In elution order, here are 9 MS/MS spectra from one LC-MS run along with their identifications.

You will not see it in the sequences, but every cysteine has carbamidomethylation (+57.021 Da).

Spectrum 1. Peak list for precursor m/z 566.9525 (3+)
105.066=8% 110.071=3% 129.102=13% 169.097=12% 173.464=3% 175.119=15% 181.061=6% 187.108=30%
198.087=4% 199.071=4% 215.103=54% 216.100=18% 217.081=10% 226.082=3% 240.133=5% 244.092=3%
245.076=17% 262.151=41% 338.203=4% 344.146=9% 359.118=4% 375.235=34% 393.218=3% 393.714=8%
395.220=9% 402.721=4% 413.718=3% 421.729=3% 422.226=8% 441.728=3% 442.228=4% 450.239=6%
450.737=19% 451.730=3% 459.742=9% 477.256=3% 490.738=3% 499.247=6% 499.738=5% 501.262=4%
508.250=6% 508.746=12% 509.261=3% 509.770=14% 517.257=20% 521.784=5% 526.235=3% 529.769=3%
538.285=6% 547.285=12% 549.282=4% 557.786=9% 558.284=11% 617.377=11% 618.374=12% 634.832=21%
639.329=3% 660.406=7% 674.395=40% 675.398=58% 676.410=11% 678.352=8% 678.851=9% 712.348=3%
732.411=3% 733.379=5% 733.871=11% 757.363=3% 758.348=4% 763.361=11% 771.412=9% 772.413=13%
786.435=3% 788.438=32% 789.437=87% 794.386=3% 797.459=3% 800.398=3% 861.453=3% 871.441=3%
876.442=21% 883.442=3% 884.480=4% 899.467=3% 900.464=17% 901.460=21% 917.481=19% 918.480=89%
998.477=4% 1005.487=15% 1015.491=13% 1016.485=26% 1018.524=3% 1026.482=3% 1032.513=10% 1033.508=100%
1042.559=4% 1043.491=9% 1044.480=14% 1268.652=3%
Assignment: SQQSPEGTSHGLTK(+114.04)K
P(correct): 0.85
Close rivals: none close
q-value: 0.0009
Fragment annotation:
110.071	immonium H
129.102	y1-H2O
198.087	b2-H2O
199.071	b2-NH3
216.100	b2
521.784	y9 2+
634.832	y11 2+
660.406	y5
678.352	y12 2+
678.851	y12 2+ 13C
733.379	y13-H2O 2+
733.871	y13-NH3 2+
797.459	y6
884.480	y7
1042.559	y9
1268.652	y11

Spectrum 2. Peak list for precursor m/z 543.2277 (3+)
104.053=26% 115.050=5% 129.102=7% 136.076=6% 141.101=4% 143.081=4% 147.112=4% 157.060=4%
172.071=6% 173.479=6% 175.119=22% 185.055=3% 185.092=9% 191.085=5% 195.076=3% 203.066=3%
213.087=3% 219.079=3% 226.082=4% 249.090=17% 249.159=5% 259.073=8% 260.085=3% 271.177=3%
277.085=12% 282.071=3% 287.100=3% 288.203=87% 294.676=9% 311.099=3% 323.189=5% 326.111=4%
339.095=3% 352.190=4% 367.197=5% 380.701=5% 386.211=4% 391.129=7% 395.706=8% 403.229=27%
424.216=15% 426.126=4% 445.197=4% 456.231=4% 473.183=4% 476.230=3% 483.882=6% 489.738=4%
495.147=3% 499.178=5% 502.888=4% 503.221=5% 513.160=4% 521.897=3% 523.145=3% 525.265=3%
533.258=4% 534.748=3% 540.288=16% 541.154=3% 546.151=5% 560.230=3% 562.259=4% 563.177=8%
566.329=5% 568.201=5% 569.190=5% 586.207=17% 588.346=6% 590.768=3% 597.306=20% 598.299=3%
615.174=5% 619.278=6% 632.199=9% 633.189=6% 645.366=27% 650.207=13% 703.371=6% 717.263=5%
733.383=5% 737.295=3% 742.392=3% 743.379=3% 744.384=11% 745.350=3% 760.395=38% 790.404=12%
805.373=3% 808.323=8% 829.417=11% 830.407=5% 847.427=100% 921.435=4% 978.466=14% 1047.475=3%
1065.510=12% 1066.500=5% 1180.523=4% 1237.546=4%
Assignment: M(+15.99)ENGDSMSDK(+114.04)DLR
P(correct): 0.99
Close rivals: none close
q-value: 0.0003
Fragment annotation:
104.053	immonium M
172.071	internal-NG
175.119	y1
185.055	internal-DS-H2O
191.085	internal-SM-CO
203.066	internal-DS
213.087	b2-CH4SO
219.079	internal-SM
249.090	a2
259.073	b2-H2O
271.177	y2-NH3
277.085	b2
287.100	internal-NGD
288.203	y2
323.189	y4 2+
380.701	y5 2+
391.129	b3
403.229	y3
424.216	y6 2+
489.738	y7 2+
499.178	b5-CH4SO
521.897	precursor-CH4SO 3+
533.258	y8 2+
546.151	b5-NH3
560.230	internal-SDK(+114.04)D
563.177	b5
586.207	b6-CH4SO
590.768	y9 2+
619.278	y10 2+
632.199	b6-H2O
645.366	y4
650.207	b6
760.395	y5
829.417	y6-H2O
830.407	y6-NH3
847.427	y6
978.466	y7
1180.523	y9
1237.546	y10

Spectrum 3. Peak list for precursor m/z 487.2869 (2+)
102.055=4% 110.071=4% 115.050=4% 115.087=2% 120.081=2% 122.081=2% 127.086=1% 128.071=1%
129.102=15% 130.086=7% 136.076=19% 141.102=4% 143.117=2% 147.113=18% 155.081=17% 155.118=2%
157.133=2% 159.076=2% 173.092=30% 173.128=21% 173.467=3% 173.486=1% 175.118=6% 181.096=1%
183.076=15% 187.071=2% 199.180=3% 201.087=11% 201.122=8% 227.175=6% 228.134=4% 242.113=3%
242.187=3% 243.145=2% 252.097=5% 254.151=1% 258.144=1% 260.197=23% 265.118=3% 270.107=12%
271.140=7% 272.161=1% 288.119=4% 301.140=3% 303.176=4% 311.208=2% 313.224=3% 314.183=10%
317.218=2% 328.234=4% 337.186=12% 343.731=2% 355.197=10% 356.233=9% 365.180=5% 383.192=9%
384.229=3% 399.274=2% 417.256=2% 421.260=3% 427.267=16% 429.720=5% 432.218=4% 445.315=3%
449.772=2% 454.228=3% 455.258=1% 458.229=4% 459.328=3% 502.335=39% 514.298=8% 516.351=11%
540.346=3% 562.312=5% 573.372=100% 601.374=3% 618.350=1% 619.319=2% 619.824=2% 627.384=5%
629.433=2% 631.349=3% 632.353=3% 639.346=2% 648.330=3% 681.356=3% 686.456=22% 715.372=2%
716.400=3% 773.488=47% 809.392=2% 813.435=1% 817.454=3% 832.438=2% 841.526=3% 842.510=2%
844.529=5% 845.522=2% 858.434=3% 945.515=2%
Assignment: EASLAK(+114.04)IK
P(correct): 0.99
Close rivals: none close
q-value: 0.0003
Fragment annotation:
102.055	a1
129.102	y1-H2O
130.086	y1-NH3
147.113	y1
159.076	internal-AS
173.092	a2
173.128	internal-SL-CO
183.076	b2-H2O
201.087	b2
201.122	internal-SL
242.187	y2-H2O
254.151	internal-ASL-H2O
260.197	y2
270.107	b3-H2O
272.161	internal-ASL
288.119	b3
314.183	internal-AK(+114.04)
343.731	y5 2+
383.192	b4-H2O
427.267	internal-LAK(+114.04)
454.228	b5-H2O
502.335	y3
514.298	internal-SLAK(+114.04)
540.346	internal-LAK(+114.04)I
573.372	y4
686.456	y5
773.488	y6
844.529	y7

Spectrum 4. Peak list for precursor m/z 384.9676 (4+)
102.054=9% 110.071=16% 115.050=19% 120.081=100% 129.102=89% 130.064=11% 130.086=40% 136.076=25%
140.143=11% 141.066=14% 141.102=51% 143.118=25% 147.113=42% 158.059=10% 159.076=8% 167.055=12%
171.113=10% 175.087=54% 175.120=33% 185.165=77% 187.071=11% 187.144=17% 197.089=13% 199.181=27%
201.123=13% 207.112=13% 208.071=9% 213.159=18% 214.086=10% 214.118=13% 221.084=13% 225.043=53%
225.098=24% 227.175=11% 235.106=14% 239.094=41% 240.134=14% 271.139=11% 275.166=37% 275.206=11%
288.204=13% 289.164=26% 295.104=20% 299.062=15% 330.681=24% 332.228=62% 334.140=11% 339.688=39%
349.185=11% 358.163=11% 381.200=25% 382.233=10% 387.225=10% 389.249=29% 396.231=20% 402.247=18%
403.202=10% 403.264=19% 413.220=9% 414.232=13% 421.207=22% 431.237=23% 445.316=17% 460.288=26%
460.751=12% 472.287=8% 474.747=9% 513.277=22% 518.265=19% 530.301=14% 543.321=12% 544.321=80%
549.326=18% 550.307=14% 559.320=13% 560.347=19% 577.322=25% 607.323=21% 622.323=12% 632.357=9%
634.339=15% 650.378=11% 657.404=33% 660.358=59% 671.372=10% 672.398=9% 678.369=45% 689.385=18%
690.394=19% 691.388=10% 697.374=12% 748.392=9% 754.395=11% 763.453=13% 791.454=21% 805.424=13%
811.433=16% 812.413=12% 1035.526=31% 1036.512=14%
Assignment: SHRPVTLEDLK(+114.04)K
P(correct): 0.99
Close rivals: none close
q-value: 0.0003
Fragment annotation:
102.054	immonium E
110.071	immonium H
129.102	y1-H2O
130.086	y1-NH3
147.113	y1
225.098	b2
289.164	b5 2+
330.681	b6-H2O 2+
339.688	b6 2+
358.163	internal-LED
381.200	b3
387.225	b7-H2O 2+
389.249	y2
396.231	b7 2+
460.751	b8 2+
518.265	b9 2+
530.301	y8 2+
549.326	a5
577.322	b5
650.378	a6
660.358	b6-H2O
678.369	b6
763.453	a7
791.454	b7
1035.526	b9

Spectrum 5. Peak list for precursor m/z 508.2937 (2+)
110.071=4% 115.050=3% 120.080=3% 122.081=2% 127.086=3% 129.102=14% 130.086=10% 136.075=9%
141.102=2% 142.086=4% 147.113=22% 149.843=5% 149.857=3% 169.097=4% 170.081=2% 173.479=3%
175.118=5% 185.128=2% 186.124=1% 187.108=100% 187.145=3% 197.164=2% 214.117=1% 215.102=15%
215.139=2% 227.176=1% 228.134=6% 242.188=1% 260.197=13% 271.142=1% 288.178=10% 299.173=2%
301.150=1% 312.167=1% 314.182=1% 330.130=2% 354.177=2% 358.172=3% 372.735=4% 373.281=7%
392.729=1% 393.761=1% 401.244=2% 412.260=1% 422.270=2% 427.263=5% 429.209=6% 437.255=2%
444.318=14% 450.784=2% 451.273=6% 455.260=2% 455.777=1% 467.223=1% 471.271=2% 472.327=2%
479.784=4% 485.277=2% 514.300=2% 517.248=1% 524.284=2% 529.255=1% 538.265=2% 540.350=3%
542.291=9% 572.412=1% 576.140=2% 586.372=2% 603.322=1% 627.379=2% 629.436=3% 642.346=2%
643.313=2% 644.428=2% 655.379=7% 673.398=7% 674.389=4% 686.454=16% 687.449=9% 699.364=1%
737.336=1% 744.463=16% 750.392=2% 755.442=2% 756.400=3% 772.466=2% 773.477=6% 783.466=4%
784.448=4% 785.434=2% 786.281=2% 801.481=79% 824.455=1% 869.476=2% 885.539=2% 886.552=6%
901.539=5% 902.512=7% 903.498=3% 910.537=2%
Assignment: DVDK(+114.04)ALLK
P(correct): 0.99
Close rivals: none close
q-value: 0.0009
Fragment annotation:
129.102	y1-H2O
130.086	y1-NH3
147.113	y1
185.128	internal-AL
187.108	a2
215.102	b2
227.176	internal-LL
242.188	y2-H2O
260.197	y2
314.182	internal-K(+114.04)A
330.130	b3
358.172	internal-DK(+114.04)
373.281	y3
392.729	y6-NH3 2+
401.244	y6 2+
427.263	internal-K(+114.04)AL
429.209	internal-DK(+114.04)A
444.318	y4
450.784	y7 2+
540.350	internal-K(+114.04)ALL
542.291	internal-DK(+114.04)AL
686.454	y5
783.466	y6-H2O
784.448	y6-NH3
801.481	y6
869.476	b7

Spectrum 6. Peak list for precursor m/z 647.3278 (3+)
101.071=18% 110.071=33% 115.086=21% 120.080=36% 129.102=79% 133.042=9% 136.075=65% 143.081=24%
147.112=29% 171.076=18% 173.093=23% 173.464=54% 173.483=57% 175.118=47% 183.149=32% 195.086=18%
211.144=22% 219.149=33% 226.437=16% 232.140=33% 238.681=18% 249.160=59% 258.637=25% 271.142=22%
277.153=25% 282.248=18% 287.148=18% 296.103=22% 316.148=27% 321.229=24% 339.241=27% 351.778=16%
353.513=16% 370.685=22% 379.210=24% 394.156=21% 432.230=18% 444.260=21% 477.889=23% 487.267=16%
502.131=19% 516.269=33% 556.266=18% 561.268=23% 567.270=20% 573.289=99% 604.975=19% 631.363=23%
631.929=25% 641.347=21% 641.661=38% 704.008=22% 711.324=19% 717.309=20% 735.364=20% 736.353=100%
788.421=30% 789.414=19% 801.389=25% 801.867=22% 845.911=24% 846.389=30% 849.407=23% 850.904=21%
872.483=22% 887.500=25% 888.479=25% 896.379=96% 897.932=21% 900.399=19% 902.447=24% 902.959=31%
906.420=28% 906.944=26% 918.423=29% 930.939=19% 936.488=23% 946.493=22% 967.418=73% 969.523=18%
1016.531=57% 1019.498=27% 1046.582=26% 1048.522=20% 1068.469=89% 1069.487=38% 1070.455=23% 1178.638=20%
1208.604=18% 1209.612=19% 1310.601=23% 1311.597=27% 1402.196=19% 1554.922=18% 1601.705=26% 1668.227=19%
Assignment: KPIYQK(+114.04)TACYGHFGR
P(correct): 0.90
Close rivals: none close
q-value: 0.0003
Fragment annotation:
101.071	immonium Q
110.071	immonium H
120.080	immonium F
133.042	immonium C(cam)
136.075	immonium Y
175.118	y1
232.140	y2
258.637	y4 2+
287.148	y5 2+
321.229	b3-H2O
339.241	b3
379.210	y3
487.267	b7 2+
516.269	y4
556.266	y5-NH3
573.289	y5
641.661	precursor-NH3 3+
711.324	y11-NH3 2+
736.353	y6
845.911	b13-H2O 2+
846.389	b13-NH3 2+
849.407	y13-NH3 2+
872.483	b6
896.379	y7
897.932	y14-NH3 2+
906.420	y14 2+
967.418	y8
1068.469	y9
1310.601	y10
1311.597	y10 13C
1601.705	y12

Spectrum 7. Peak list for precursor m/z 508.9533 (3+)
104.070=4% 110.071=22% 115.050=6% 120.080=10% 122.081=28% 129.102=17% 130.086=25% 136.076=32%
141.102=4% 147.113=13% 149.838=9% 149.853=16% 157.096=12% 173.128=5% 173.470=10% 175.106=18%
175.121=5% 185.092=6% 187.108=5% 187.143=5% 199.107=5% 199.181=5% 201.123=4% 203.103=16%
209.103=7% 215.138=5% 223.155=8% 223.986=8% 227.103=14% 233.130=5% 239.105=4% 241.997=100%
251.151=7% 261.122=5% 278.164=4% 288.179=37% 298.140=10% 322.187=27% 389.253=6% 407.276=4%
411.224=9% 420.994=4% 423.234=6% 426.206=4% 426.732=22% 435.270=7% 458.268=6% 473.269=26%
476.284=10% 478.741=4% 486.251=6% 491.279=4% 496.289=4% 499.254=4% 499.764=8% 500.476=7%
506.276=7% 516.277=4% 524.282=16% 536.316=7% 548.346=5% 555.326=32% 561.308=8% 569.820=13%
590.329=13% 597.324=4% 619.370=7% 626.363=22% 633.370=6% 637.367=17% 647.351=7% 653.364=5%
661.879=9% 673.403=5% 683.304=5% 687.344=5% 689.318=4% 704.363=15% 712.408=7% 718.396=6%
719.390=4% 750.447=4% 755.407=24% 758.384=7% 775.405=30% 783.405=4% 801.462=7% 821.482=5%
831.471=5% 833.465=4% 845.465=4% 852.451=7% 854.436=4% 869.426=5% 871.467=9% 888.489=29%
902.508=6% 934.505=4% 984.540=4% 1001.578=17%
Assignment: TTLAHIIANNSK(+114.04)K
P(correct): 0.99
Close rivals: none close
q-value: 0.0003
Fragment annotation:
110.071	immonium H
129.102	y1-H2O
130.086	y1-NH3
147.113	y1
175.106	a2
185.092	b2-H2O
203.103	b2
322.187	internal-LAH
389.253	y2
423.234	internal-TLAH
435.270	internal-LAHI
458.268	y3-H2O
476.284	y3
496.289	a5
506.276	b5-H2O
516.277	b10-H2O 2+
524.282	b5
561.308	y9-NH3 2+
569.820	y9 2+
590.329	y4
637.367	b6
653.364	y11-NH3 2+
661.879	y11 2+
687.344	y5-NH3
704.363	y5
712.408	y12 2+
750.447	b7
758.384	y6-NH3
775.405	y6
821.482	b8
871.467	y7-NH3
888.489	y7
984.540	y8-NH3
1001.578	y8

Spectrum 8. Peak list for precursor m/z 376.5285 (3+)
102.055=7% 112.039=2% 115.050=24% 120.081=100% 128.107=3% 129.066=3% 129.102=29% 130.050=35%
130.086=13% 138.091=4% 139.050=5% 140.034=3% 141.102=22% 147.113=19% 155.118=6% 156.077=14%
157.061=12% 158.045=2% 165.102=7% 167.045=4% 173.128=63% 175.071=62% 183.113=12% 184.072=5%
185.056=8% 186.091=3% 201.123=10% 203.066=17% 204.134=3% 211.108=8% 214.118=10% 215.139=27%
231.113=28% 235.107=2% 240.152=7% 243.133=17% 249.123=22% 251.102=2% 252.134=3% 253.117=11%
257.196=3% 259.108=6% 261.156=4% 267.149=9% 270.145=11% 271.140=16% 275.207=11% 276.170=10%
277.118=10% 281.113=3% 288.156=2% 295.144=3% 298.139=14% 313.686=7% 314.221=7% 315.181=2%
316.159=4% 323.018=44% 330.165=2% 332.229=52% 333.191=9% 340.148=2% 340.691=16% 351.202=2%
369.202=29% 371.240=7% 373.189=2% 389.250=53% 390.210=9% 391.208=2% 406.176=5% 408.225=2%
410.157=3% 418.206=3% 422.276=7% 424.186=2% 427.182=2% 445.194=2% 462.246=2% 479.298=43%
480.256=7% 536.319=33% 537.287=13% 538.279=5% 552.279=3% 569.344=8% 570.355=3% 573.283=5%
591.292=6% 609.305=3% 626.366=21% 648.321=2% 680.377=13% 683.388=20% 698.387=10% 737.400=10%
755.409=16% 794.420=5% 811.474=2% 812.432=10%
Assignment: DSIEFFK(+114.04)K
P(correct): 0.99
Close rivals: none close
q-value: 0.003
Fragment annotation:
102.055	immonium E
120.081	immonium F
129.102	y1-H2O
130.086	y1-NH3
147.113	y1
175.071	a2
185.056	b2-H2O
203.066	b2
288.156	a3
298.139	b3-H2O
330.165	internal-SIE
371.240	y2-H2O
389.250	y2
406.176	internal-EFF-H2O
424.186	internal-EFF
427.182	b4-H2O
445.194	b4
536.319	y3
683.388	y4
794.420	y5-H2O
812.432	y5

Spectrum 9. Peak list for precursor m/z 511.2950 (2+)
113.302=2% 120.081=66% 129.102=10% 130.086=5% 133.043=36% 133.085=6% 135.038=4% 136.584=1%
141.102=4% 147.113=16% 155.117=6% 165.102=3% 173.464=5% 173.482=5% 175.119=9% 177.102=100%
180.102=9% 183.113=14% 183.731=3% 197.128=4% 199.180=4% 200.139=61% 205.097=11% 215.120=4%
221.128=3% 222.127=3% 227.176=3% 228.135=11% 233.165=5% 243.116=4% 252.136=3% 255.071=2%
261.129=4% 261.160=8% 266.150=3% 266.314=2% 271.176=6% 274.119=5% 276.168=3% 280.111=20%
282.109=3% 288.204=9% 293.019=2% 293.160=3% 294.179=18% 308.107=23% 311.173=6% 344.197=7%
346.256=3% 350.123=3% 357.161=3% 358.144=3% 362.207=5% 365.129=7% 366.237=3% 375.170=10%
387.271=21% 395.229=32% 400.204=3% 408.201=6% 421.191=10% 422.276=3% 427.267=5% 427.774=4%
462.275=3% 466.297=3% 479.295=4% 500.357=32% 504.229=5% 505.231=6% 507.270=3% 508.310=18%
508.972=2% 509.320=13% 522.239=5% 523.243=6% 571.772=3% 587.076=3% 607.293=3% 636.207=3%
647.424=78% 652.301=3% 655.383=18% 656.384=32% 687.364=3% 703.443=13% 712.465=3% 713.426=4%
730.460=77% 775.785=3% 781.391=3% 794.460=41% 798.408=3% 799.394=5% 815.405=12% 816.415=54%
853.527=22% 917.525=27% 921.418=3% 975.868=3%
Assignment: NLM(+15.99)FLVLR
P(correct): 0.99
Close rivals: none close
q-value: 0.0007
Fragment annotation:
120.081	immonium F
175.119	y1
200.139	a2
228.135	b2
271.176	y2-NH3
288.204	y2
311.173	b3-CH4SO
357.161	b3-H2O
358.144	b3-NH3
375.170	b3
387.271	y3
479.295	precursor-CH4SO 2+
500.357	y4
504.229	b4-H2O
522.239	b4
647.424	y5
730.460	y6-CH4SO
794.460	y6
Likely also present: GFCFITFK, charge 2, m/z 510.25; its peaks: y1 147.113, b2 205.097, y2 294.179, b3 365.129, y3 395.229, y4 508.310, y5 655.383

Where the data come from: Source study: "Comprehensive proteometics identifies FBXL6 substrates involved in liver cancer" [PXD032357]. The sample analysed here came from Mus musculus. Experimental condition: material: liver tissue; health: tumour-adjacent tissue. Proteolysis was carried out with trypsin. The mass spectrometer used was Orbitrap Fusion, with HCD as the fragmentation method.